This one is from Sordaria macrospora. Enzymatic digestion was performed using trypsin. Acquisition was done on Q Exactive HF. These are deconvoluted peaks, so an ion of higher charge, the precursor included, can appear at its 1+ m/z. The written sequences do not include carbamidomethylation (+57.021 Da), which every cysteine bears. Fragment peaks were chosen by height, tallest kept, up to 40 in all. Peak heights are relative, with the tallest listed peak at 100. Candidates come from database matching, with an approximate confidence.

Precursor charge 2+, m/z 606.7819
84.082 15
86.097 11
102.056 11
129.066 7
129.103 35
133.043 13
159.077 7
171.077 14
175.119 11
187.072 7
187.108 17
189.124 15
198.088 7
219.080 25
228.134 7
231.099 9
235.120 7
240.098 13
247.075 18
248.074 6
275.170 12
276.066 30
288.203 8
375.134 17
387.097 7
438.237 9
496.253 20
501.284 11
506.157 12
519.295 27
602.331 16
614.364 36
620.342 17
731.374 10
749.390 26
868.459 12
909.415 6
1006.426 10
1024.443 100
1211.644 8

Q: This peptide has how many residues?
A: Residue count: 11.

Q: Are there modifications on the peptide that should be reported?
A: None to report.

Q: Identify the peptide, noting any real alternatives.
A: KFGSVTECDVA
Confidence: 99%

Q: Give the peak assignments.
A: 189.124 [y2 +VA]; 519.295 [b5]; 620.342 [b6 +T]; 749.390 [b7 +E]; 909.415 [b8 +C]; 1024.443 [b9 +D]; 501.284 [b5-H2O]; 602.331 [b6-H2O]; 731.374 [b7-H2O]; 1006.426 [b9-H2O]; 375.134 [internal-CDV]; 506.157 [internal-TECD]; 84.082 [K-NH3 immonium]; 102.056 [E immonium]; 133.043 [C(cam) immonium]

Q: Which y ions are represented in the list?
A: y2.

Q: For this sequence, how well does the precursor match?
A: A theoretical m/z of 606.7819 puts the error at 0.0 ppm.

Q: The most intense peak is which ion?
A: mz=1024.443; ion=b9; description=the first 9 residues (KFGSVTECD), charge 1+

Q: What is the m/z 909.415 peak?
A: The ion b8 gives the peak at m/z 909.415; it corresponds to the first 8 residues (KFGSVTEC), charge 1+.